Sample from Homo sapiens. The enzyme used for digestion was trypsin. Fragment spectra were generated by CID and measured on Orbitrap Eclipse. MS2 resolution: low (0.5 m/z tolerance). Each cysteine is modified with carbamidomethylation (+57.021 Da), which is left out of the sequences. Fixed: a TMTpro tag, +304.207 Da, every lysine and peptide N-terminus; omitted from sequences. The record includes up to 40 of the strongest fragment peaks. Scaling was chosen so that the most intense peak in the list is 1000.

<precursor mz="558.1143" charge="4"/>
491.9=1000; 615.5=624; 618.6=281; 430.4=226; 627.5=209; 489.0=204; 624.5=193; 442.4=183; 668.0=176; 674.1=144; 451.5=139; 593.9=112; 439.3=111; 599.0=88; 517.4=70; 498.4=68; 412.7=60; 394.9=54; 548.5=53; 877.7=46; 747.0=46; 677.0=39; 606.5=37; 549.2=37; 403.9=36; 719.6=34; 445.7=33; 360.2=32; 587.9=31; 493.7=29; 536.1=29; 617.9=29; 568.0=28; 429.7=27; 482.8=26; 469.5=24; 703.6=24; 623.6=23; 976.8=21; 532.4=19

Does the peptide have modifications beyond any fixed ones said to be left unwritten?
No reportable modification.

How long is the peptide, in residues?
The peptide is 13 residues long.

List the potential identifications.
1. TTVISAVGTIVKK (prob. 0.99)

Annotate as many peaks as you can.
[(451.5, "y1"), (442.4, "y2^2"), (491.9, "y3^2"), (548.5, "y4^2"), (599.0, "y5^2"), (627.5, "y6^2"), (677.0, "y7^2"), (606.5, "b3"), (719.6, "b4"), (877.7, "b6"), (439.3, "b6^2"), (976.8, "b7"), (489.0, "b7^2"), (517.4, "b8^2"), (568.0, "b9^2"), (624.5, "b10^2"), (674.1, "b11^2"), (618.6, "y6-18^2"), (668.0, "y7-18^2"), (430.4, "b6-18^2"), (615.5, "b10-18^2")]

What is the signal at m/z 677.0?
m/z 677.0 = y7^2; the last 7 residues (VGTIVKK), charge 2+.

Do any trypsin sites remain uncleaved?
Missed cleavage count: 1; located after K12.